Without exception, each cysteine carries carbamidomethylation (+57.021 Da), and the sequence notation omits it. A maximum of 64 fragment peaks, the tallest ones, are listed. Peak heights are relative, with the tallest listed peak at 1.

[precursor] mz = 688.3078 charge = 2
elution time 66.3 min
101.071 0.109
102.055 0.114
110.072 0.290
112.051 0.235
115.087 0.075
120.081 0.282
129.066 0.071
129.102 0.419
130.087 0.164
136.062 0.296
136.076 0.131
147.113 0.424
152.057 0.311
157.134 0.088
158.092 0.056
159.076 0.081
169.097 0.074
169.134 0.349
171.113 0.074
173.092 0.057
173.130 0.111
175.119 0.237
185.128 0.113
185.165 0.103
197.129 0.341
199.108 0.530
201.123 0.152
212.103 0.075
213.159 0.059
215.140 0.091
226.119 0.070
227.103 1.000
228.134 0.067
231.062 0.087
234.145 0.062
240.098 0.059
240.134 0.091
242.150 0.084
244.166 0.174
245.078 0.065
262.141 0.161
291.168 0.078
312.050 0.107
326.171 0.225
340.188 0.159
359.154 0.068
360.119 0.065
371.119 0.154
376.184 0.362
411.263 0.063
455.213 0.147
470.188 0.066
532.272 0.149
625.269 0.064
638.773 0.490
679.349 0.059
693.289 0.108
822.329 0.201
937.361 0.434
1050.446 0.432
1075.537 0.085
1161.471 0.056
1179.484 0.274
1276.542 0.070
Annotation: 102.055 imm(E), 129.102 y1-H2O+, 130.087 y1-NH3+, 147.113 y1+, 169.134 a2+, 197.129 b2+, 262.141 y2+, 326.171 b3+, 340.188 int PEI, 359.154 y3-H2O+, 455.213 int PEID, 638.773 y11++, 693.289 y6+, 822.329 y7+, 937.361 y8+, 1050.446 y9+, 1161.471 y10-H2O+, 1179.484 y10+, 1276.542 y11+
Matches:
* VPEIDECGVN(deam)DK - 25%
* none of these - 75%
Neutral mass: 1374.601 Da

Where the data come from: Species in the dataset: Caenorhabditis elegans and Homo sapiens. Worm lysates were used for GFP-Trap or UV-crosslinked biotinylated-probe mRNA pull-down. Bound proteins were digested on-bead with the iST kit (trypsin) and measured label-free on a Q Exactive HF. Proteins were digested with trypsin. Note that the data were acquired on Q Exactive HF with HCD fragmentation.